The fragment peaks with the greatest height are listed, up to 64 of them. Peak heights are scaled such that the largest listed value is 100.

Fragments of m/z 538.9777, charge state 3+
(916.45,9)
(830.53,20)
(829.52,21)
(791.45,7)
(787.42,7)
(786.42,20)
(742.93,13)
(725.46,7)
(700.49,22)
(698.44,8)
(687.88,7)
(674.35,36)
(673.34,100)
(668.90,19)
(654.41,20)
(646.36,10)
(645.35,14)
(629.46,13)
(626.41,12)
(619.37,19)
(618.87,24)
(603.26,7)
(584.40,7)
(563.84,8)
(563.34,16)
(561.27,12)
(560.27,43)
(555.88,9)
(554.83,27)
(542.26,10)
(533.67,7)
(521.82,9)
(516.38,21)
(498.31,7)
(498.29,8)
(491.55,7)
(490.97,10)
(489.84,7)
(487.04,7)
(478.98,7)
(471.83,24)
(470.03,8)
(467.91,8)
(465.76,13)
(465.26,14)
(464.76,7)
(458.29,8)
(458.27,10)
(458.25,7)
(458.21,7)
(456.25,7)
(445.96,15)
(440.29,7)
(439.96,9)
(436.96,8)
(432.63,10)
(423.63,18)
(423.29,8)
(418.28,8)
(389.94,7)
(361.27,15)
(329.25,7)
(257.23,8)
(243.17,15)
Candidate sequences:
1) RNSDSILEAIQKKL: fairly confident, 90%
Monoisotopic mass: 1613.9101 Da
Intensity explained: 43%
Cleavages seen: 6 of 13
Neutral mass: 1613.911 Da
Stretches of unproven order: R1-S5, Q11-L14
What each peak is: 516.38 is y4, 629.46 is y5, 700.49 is y6, 829.52 is y7, 471.83 is y8²⁺, 560.27 is b5, 673.34 is b6, 786.42 is b7, 458.27 is b8²⁺, 498.31 is y4-H2O, 456.25 is b4-NH3, 542.26 is b5-H2O, 645.35 is a6, 243.17 is a2 or y2-NH3, 561.27 is b5 13C, 674.35 is b6 13C, 787.42 is b7 13C

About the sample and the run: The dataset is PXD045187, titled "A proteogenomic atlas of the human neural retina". organism=Homo sapiens. The sample: material: neural retina; clinical group: healthy (no visual impairment). Proteins were proteolysed with chymotrypsin. Run on timsTOF Pro 2. Expect fragment mass errors of up to 0.5 m/z.